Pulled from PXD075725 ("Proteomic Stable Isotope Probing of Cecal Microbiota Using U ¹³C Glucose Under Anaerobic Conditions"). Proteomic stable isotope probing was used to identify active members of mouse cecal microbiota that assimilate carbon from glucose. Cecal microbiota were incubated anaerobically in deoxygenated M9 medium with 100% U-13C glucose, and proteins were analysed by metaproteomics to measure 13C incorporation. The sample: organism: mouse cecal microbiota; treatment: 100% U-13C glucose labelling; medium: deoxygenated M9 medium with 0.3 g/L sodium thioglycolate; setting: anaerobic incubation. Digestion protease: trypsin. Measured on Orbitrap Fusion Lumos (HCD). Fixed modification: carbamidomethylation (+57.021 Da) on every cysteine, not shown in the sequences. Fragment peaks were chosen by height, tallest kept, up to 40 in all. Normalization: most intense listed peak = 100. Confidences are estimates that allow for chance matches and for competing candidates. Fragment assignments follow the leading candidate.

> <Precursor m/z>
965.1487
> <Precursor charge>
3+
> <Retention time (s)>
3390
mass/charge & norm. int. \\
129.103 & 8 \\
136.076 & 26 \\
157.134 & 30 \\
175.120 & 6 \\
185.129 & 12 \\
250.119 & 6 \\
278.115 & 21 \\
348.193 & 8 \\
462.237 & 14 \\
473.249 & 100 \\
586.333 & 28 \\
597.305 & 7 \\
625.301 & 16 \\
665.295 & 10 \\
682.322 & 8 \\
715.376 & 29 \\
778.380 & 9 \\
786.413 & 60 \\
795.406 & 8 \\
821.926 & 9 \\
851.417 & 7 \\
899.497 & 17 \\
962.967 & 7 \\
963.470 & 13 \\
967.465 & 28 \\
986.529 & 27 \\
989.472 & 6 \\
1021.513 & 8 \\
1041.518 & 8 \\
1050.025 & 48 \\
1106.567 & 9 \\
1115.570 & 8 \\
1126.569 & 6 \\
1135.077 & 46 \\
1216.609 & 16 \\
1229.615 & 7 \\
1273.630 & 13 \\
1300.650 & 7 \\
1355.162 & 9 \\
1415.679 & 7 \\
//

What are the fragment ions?
ion	m/z
y4+	473.249
y7+	786.413
y20++	1050.025
y22++	1135.077
a2+	157.134
y6+	715.376
y5+	586.333
y9+	986.529
immonium Y	136.076
int YN	278.115
y8+	899.497
y23++	1216.609
b5+	625.301
b4+	462.237
y24++	1273.630
b2+	185.129
b6-NH3+	665.295
y21++	1106.567
y25++	1355.162
y15++	821.926
b7-NH3+	778.380
b3+	348.193
b6+	682.322
y10+	1115.570
y19++	1021.513
y20-NH3++	1041.518
b7+	795.406
y13+	1415.679
y11+	1229.615
y12+	1300.650
a5+	597.305
y1+	175.120
y22-NH3++	1126.569
b19-NH3++	989.472
int YN-CO	250.119

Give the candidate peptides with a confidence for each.
AIYNYGIGGNEVKVDANESIAEIPSNR [very strong, 99%]

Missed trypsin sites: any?
The peptide has 1, after K13.

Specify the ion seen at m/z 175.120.
mz=175.120; ion=y1+; description=the last residue (R), charge 1+